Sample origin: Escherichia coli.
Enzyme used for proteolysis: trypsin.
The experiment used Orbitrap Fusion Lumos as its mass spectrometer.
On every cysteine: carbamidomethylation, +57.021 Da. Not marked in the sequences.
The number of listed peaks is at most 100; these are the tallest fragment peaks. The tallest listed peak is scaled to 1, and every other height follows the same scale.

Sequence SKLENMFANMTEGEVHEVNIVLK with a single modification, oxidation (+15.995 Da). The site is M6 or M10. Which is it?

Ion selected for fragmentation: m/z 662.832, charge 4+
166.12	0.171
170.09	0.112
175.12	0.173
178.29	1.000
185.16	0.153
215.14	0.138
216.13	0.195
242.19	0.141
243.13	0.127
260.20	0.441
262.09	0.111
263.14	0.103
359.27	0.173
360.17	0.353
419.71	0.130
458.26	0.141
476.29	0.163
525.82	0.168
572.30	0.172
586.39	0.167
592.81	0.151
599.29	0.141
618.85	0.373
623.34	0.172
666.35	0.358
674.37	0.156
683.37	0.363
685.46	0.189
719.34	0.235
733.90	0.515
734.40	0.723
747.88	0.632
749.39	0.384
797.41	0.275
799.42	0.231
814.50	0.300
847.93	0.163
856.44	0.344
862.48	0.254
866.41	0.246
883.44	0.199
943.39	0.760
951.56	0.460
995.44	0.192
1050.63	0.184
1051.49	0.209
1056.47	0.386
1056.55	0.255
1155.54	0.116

Ion evidence (b6++ at 360.17, y15++ at 856.44 and b7 at 866.41) fits M6, not M10. The position is M6, as in SKLENM[Oxidation]FANMTEGEVHEVNIVLK.

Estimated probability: 99%
Fragment ions:
* 260.20 = y2
* 359.27 = y3
* 586.39 = y5
* 685.46 = y6
* 814.50 = y7
* 951.56 = y8
* 476.29 = y8++
* 1050.63 = y9
* 525.82 = y9++
* 618.85 = y11++
* 683.37 = y12++
* 733.90 = y13++
* 799.42 = y14++
* 856.44 = y15++
* 216.13 = b2
* 458.26 = b4
* 572.30 = b5
* 719.34 = b6
* 360.17 = b6++
* 866.41 = b7
* 1051.49 = b9
* 242.19 = y2-H2O
* 674.37 = y12-H2O++
* 847.93 = y15-NH3++
* 883.44 = y16-NH3++
* 215.14 = internal LE-CO
* 243.13 = internal LE
* 262.09 = internal NM[Oxidation]
* 734.40 = y13++ isotope